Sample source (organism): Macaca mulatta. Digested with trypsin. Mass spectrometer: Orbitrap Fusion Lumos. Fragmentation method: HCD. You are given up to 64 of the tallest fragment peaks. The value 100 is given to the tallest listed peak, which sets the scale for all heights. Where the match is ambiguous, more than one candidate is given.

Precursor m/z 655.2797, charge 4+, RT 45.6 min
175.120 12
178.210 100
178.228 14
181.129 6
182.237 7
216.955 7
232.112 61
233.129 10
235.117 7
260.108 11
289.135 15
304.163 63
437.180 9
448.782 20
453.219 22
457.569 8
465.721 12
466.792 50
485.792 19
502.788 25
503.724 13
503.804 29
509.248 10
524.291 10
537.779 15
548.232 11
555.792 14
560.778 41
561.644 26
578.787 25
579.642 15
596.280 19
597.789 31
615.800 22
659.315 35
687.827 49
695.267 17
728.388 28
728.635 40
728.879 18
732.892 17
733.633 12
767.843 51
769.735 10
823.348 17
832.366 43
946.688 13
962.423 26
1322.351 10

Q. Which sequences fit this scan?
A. C[Carbamidomethyl]VC[Carbamidomethyl]KM[Oxidation]PYEC[Carbamidomethyl]GPSLDVC[Carbamidomethyl]ARDER (high, 99%)

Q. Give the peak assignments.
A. y2 = 304.163, a2 = 232.112, y13(2+) = 767.843, y12(2+) = 687.827, y14(2+) = 832.366, y11(2+) = 659.315, y16(2+) = 962.423, y7(2+) = 453.219, y14-H2O(2+) = 823.348, b5 = 695.267, y1 = 175.120, b2 = 260.108, b4 = 548.232

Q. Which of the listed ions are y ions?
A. y1, y2, y7, y11, y12, y13, y14 and y16.